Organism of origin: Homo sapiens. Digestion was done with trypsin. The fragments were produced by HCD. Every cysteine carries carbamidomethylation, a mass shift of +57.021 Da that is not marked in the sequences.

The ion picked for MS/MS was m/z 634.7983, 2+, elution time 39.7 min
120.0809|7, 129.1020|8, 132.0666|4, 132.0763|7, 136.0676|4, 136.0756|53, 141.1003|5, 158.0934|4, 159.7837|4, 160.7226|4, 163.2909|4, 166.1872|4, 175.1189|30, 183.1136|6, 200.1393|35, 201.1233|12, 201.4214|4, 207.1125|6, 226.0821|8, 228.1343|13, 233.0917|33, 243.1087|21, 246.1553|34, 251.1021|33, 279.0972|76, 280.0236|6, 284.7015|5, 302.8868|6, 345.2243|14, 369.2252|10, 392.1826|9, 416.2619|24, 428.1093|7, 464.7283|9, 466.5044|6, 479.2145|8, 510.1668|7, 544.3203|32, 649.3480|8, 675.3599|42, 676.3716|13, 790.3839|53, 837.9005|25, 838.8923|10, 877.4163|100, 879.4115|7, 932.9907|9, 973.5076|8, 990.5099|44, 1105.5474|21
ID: YDLSDMQAVAR, probability 99%
Chemical formula: C53H85N15O19S; Calculated mass: 1267.5867 Da; Precursor error: -3.7 ppm; Backbone bonds with an ion: 9 of 10; Measured neutral mass: 1267.582 Da; Residues whose order the peaks leave open: Y1-D2
Interpreted peaks: [(175.12, "y1"), (246.16, "y2"), (345.22, "y3"), (416.26, "y4"), (544.32, "y5"), (675.36, "y6"), (790.38, "y7"), (877.42, "y8"), (990.51, "y9"), (279.10, "b2"), (392.18, "b3"), (479.21, "b4"), (158.09, "y1-NH3"), (251.10, "a2"), (183.11, "internal LS-H2O"), (201.12, "internal LS"), (136.08, "imm. Y")]